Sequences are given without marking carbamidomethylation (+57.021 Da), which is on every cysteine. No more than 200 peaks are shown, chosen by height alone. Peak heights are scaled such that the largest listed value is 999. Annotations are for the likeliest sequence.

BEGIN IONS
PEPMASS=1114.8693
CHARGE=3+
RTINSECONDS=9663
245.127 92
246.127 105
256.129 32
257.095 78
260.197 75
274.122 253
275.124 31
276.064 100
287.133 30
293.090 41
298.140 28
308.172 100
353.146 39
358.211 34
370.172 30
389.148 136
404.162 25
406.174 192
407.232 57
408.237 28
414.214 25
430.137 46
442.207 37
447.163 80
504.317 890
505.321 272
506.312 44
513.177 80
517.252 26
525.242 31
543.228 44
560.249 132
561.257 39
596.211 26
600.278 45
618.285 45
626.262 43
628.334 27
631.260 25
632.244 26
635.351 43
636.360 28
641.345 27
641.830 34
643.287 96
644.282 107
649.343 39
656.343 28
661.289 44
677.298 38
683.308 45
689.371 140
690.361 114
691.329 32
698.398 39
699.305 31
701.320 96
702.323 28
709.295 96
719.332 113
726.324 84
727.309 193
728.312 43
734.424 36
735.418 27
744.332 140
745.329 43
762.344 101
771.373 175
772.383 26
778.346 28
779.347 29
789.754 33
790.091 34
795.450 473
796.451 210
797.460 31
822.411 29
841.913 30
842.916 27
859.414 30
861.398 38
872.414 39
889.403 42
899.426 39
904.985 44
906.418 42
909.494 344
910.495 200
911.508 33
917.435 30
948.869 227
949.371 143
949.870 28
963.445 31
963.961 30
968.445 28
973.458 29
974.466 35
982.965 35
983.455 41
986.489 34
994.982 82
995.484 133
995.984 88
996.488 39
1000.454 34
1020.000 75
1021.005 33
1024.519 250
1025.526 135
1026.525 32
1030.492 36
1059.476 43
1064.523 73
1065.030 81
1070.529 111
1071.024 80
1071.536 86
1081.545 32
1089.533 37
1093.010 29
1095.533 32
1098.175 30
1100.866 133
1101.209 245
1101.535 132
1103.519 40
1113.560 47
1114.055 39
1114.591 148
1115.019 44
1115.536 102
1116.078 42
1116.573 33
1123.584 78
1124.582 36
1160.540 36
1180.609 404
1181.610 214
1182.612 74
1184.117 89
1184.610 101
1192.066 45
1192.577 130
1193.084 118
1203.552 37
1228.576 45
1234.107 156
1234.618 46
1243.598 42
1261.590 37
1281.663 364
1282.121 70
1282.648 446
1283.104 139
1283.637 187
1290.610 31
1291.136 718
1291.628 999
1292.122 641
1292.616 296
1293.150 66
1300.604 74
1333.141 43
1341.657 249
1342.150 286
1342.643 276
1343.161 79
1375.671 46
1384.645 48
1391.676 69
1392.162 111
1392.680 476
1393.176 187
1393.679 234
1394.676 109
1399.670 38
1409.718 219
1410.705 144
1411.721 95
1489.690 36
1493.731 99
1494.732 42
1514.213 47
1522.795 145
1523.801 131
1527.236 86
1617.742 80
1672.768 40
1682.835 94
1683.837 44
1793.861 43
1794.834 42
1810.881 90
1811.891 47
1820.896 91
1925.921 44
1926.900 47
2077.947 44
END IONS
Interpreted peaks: 260.197 (y2 +IK) | 504.317 (y4 +PF) | 698.398 (y6 +GH) | 795.450 (y7 +P) | 909.494 (y8 +N) | 1024.519 (y9 +D) | 1123.584 (y10 +V) | 1180.609 (y11 +G) | 1281.663 (y12 +T) | 1409.718 (y13 +Q) | 1522.795 (y14 +I) | 1682.835 (y15 +C) | 841.913 (y15^2) | 1810.881 (y16 +Q) | 1925.921 (y17 +D) | 1020.000 (y18^2 +L) | 1070.529 (y19^2 +T) | 1192.066 (y21^2 +GW) | 1291.136 (y23^2 +PT) | 1341.657 (y24^2 +T) | 274.122 (b2 +LC) | 389.148 (b3 +D) | 560.249 (b4 +K[Carbamyl]) | 661.289 (b5 +T) | 762.344 (b6 +T) | 1203.552 (b10) | 1392.680 (y13-17) | 1793.861 (y16-17) | 1234.107 (y22-17^2) | 1282.121 (y23-18^2) | 1333.141 (y24-17^2) | 543.228 (b4-17) | 643.287 (b5-18) | 744.332 (b6-18) | 1000.454 (b9-17) | 1399.670 (b12-18) | 246.127 (a2) | 245.127 (internal-PF) | 256.129 (internal-PTG) | 276.064 (internal-CD) | 287.133 (internal-DK[Carbamyl]) | 358.211 (internal-PFI) | 442.207 (internal-PTGW) | 447.163 (internal-CDK[Carbamyl]) | 649.343 (internal-PGHPFI) | 656.343 (internal-PTGWTL) | 275.124 (b2+i) | 505.321 (y4+i) | 561.257 (b4+i) | 745.329 (b6-18+i) | 796.451 (y7+i) | 797.460 (y7+2i) | 910.495 (y8+i) | 1025.526 (y9+i) | 1026.525 (y9+2i) | 1071.024 (y19^2+i) | 1124.582 (y10+i) | 1181.610 (y11+i) | 1182.612 (y11+2i) | 1234.618 (y22-17^2+i) | 1291.628 (y23^2+i) | 1292.122 (y23^2+2i) | 1292.616 (y23^2+3i) | 1342.150 (y24^2+i) | 1342.643 (y24^2+2i) | 1393.679 (y13-17+i) | 1394.676 (y13-17+2i) | 1523.801 (y14+i) | 1683.837 (y15+i) | 1811.891 (y16+i)
Plausible peptides:
#1 LCDK[Carbamyl]TTPTGWTLDQCIQTGVDNPGHPFIK (confidence 0.80)
#2 [Carbamyl]-LCDKTTPTGWTLDQCIQTGVDNPGHPFIK (confidence 0.15)
Source protein: Creatine kinase U-type, mitochondrial (CKMT1A, P12532) | Residues: 75-103 | Protein's organism: Homo sapiens

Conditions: Organism: Homo sapiens. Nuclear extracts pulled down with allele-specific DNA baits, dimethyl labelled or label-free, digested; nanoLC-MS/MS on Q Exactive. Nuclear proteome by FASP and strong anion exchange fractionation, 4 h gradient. Sample conditions: strain: LoVo. Digestion protease: trypsin. Ion dissociation was performed by HCD.